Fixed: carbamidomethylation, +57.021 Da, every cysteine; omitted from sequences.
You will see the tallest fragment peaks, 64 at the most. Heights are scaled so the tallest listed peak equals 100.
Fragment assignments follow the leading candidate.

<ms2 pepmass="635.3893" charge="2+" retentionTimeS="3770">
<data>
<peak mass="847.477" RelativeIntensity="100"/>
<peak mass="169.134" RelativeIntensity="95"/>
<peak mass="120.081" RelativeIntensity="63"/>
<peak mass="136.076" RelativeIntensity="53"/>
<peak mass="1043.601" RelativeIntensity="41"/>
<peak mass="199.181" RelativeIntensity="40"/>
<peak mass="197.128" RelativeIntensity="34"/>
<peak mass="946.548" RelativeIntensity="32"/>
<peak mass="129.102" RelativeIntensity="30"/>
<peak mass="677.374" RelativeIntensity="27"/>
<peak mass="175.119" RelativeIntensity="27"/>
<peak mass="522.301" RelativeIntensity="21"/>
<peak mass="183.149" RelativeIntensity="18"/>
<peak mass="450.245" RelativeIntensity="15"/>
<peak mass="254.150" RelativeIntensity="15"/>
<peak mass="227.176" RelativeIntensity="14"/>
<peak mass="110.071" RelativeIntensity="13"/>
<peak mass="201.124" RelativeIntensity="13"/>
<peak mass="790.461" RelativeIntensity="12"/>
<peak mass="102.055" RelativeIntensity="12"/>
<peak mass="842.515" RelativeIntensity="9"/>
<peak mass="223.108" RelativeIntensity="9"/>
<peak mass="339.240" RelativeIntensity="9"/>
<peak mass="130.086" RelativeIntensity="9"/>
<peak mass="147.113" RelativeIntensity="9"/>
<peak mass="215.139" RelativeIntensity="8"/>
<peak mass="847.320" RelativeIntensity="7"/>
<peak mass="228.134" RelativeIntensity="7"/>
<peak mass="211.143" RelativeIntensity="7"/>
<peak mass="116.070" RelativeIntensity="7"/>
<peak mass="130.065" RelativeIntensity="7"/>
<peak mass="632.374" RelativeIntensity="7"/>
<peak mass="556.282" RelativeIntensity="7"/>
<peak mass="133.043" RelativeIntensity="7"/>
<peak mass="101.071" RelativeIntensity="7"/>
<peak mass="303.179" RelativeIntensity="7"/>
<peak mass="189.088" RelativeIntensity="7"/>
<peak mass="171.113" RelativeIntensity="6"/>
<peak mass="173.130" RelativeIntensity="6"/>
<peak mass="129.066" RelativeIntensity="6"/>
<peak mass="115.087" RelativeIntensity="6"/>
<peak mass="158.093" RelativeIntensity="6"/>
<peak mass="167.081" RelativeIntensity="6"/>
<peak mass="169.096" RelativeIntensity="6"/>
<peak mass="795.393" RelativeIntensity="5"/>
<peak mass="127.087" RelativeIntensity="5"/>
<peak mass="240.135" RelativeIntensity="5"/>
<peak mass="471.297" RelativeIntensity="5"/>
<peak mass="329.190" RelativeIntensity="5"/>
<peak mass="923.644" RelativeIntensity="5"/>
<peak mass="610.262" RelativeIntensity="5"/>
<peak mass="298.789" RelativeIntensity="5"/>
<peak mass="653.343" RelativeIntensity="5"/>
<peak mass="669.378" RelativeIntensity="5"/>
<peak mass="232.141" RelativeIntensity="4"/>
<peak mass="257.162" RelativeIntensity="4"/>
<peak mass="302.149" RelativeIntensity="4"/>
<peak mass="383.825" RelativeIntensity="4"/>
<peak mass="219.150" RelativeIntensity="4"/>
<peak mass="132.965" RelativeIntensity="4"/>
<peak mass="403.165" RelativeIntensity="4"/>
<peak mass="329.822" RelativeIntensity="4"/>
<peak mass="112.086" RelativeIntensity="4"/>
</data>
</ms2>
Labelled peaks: y8 at 847.477, internal PV-CO at 169.134, immonium F at 120.081, y10 at 1043.601, a2 at 199.181, internal PV at 197.128, y9 at 946.548, y6 at 677.374, y1 at 175.119, y10^2+ at 522.301, internal LP-CO at 183.149, y4 at 450.245, internal PVG at 254.150, b2 at 227.176, y7 at 790.461, internal LN at 228.134, internal LP at 211.143, internal AG-CO at 101.071, y3 at 303.179, internal GL at 171.113, internal AG at 129.066, y1-NH3 at 158.093, y2 at 232.141, immonium R-NH3 at 112.086
Sequence: LLPVGLNLFAGR
Chance of being right: 0.99
Other contenders: -
Chemical formula: C60H100N16O14; Calculated monoisotopic mass: 1268.7605 Da; Precursor mass error: +2.8 ppm; Explained intensity: 65%; Cleavages seen: 9 of 11; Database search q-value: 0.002; Precursor neutral mass: 1268.764 Da; Order not fixed by the main ion series: N7-L8

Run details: Enzyme used for proteolysis: trypsin. Acquired on Q Exactive Plus with HCD.